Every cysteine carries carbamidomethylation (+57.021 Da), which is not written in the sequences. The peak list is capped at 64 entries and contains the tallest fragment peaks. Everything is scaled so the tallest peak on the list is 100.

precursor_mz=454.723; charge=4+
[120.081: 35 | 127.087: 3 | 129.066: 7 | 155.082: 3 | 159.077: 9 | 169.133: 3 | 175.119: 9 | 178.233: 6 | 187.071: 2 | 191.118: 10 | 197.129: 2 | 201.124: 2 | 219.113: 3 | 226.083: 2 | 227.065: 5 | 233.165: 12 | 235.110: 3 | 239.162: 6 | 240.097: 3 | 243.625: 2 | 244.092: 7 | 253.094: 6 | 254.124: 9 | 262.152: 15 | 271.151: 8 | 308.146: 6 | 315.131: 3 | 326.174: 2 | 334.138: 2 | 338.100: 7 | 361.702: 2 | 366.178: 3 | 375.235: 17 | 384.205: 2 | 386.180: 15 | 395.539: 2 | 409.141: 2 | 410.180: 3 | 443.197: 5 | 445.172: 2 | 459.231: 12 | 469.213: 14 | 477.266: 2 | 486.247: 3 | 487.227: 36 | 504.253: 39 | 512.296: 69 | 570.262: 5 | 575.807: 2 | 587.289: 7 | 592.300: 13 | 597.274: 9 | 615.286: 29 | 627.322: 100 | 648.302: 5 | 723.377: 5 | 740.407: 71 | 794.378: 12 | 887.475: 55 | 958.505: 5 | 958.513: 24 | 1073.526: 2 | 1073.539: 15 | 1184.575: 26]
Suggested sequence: NRDTQQDAFIDHLSR [0.98]
Modified residues: none
Intensity explained: 81%
Backbone bonds with an ion: 13 of 14
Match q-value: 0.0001
Residues the ladder does not order: N1-R2
What each peak is:
ion	m/z
y5	627.322
y6	740.407
y4	512.296
y7	887.475
b4	487.227
immonium F	120.081
b5	615.286
y10-NH3	1184.575
y8	958.513
y3	375.235
b3	386.180
y2	262.152
y9	1073.539
b4-H2O	469.213
y10-H2O²⁺	592.300
a4	459.231
AF-CO internal	191.118
b5-H2O	597.274
y1	175.119
b2-NH3	254.124
DA-CO internal	159.077
b2	271.151
QD internal	244.092
a5	587.289
b5²⁺	308.146
DH internal	253.094
y6-NH3	723.377
QDA internal	315.131
IDH internal	366.178
AF internal	219.113
b4-H2O²⁺	235.110
DA internal	187.071
LS internal	201.124
DAF internal	334.138
y6-H2O²⁺	361.702

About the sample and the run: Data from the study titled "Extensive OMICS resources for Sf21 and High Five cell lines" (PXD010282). Organisms in this study: Spodoptera frugiperda and Trichoplusia ni. Sample conditions: strain: High Five; material: cells; extract: tryptic peptides, high pH reversed-phase prefractionated; method: MaxQuant Andromeda peak list, HCD FTMS. The peptides come from proteins digested with trypsin. Note that fragments of known charge are reported as if singly charged.